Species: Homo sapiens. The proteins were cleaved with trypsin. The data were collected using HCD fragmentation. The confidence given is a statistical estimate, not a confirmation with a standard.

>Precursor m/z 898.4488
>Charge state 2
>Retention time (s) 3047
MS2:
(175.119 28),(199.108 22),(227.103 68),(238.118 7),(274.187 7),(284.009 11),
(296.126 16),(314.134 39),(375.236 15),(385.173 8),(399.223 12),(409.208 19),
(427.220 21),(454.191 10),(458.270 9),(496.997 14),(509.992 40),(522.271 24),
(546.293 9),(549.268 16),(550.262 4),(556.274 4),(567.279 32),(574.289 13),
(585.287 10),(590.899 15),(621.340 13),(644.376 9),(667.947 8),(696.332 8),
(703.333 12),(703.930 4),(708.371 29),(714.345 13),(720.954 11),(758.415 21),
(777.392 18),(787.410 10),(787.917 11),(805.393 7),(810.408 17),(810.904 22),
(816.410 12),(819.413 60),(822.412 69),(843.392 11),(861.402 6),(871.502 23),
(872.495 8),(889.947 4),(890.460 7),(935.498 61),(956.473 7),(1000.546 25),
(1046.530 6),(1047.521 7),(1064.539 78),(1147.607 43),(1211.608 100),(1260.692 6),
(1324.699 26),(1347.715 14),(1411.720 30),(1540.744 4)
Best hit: GTPESLFELNSVM[+15.9949]TVR
ID confidence: 0.99
Alternative assignments: -
Theoretical neutral mass: 1794.8822 Da
Precursor error: +0.5 ppm
Matched intensity: 82%
Protein match: BPI fold-containing family B member 3 (BPIFB3, P59826)
Residues: 369-384
Organism: Homo sapiens
Measured neutral mass: 1794.883 Da
Assigned peaks: 175.12: y1, 199.11: internal TP, 227.10: internal PE, 238.12: b3-H2O, 274.19: y2, 296.13: internal PES-H2O, 314.13: internal PES, 375.24: y3, 385.17: b4, 427.22: internal PESL, 454.19: b5-H2O, 458.27: y4-CH4SO, 522.27: y4, 567.28: b6-H2O, 574.29: internal PESLF, 585.29: b6, 621.34: y5, 644.38: y6-CH4SO, 703.33: internal PESLFE, 708.37: y6, 714.35: b7-H2O, 758.42: y7-CH4SO, 787.41: y14-CH4SO^2+, 787.92: y14-CH4SO^2+ M+1, 805.39: y7-NH3, 810.41: y14-H2O^2+, 810.90: y14-NH3^2+, 819.41: y14^2+, 822.41: y7, 843.39: b8-H2O, 861.40: b8, 871.50: y8-CH4SO, 889.95: parent-NH3^2+, 935.50: y8, 956.47: b9-H2O, 1000.55: y9-CH4SO, 1046.53: y9-H2O, 1047.52: y9-NH3, 1064.54: y9, 1147.61: y10-CH4SO, 1211.61: y10, 1260.69: y11-CH4SO, 1324.70: y11, 1411.72: y12